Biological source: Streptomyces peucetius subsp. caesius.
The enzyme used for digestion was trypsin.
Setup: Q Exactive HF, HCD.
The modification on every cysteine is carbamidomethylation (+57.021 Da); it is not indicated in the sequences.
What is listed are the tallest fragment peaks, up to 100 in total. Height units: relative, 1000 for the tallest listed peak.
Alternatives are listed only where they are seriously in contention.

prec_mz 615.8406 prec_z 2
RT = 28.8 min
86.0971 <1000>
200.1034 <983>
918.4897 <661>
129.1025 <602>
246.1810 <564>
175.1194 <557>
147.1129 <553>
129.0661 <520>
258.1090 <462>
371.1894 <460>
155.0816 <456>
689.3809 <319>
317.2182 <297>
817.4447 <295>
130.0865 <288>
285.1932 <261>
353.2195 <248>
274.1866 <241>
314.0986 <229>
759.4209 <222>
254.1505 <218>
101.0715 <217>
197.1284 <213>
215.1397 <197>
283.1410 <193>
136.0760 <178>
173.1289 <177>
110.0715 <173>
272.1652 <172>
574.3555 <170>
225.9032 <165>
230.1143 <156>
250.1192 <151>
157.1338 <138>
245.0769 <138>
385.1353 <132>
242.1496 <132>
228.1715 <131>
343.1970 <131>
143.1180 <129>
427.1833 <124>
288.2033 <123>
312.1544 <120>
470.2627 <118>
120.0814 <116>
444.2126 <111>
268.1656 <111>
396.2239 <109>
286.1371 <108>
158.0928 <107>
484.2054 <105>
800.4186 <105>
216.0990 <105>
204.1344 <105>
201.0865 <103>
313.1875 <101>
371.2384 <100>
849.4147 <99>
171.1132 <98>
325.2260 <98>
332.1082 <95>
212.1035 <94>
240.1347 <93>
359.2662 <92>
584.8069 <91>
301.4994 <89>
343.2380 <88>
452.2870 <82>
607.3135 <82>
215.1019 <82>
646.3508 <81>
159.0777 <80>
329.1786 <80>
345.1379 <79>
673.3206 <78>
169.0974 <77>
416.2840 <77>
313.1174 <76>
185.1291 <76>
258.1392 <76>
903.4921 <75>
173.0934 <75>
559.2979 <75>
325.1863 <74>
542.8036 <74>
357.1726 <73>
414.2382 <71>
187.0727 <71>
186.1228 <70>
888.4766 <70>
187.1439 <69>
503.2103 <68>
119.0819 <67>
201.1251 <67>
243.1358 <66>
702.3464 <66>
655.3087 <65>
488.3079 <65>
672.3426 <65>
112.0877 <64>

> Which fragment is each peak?
Imm-L/I = 86.0971, b3 = 200.1034, y9 = 918.4897, y1-18 = 129.1025, y2 = 246.1810, y1 = 147.1129, b2 = 129.0661, y7 = 689.3809, y3 = 317.2182, y8 = 817.4447, y1-17 = 130.0865, a4 = 285.1932, a2 = 101.0715, y6 = 574.3555, int(GAL) = 242.1496, y2-18 = 228.1715, int(LTQ) = 343.1970, b5-18 = 396.2239, y8-17 = 800.4186, b4 = 313.1875, int(TQD) = 345.1379, y4 = 416.2840, int(LTQ-18) = 325.1863, y11-18(2+) = 542.8036, b5 = 414.2382

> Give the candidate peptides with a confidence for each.
AGALTQDSAVAVK (99%)

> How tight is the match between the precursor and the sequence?
m/z (calc) = 615.8381; error = +4.1 ppm.

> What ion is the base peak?
Peak m/z 86.0971 -> Imm-L/I: the immonium ion of leucine or isoleucine.